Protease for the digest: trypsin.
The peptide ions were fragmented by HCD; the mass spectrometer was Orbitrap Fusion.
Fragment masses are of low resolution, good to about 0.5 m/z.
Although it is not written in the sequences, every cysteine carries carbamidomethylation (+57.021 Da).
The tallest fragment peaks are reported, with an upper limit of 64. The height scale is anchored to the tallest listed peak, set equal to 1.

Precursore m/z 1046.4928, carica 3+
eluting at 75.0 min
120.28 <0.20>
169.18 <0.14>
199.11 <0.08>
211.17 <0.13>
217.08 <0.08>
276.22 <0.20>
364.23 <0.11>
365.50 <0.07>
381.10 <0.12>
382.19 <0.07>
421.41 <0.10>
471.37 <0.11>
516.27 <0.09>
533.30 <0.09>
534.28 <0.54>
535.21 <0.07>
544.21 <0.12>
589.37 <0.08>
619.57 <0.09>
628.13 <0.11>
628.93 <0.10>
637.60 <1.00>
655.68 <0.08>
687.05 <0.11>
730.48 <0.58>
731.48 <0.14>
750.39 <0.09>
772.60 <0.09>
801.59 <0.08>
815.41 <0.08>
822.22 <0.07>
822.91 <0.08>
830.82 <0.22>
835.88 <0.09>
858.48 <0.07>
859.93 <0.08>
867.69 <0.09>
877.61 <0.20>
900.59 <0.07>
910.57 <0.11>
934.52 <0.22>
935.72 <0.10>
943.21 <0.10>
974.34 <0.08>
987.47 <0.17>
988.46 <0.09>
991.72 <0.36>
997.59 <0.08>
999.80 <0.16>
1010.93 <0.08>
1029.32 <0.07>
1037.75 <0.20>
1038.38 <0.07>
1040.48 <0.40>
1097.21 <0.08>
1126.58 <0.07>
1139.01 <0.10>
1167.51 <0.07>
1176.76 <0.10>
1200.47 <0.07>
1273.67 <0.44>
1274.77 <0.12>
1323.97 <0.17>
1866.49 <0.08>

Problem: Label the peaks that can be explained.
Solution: 534.28 is y4, 730.48 is y6, 877.61 is y7, 934.52 is y8, 991.72 is y9, 1176.76 is y11, 1273.67 is y12, 637.60 is y12 2+, 1323.97 is y25 2+, 217.08 is b2, 364.23 is b3, 589.37 is b5, 867.69 is b16 2+, 516.27 is y4-H2O, 199.11 is b2-H2O, 858.48 is b16-H2O 2+, 1040.48 is prec-H2O 3+, 120.28 is Imm-F, 535.21 is y4 13C, 1274.77 is y12 13C

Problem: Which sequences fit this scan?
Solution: TDFQPGYHPGYTNPTGMPGQGGFPVPYVR 99%

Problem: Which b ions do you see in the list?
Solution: b2, b3, b5 and b16.

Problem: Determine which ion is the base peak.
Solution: m/z 637.60 is identified as y12 2+, representing the last 12 residues (PGQGGFPVPYVR), charge 2+.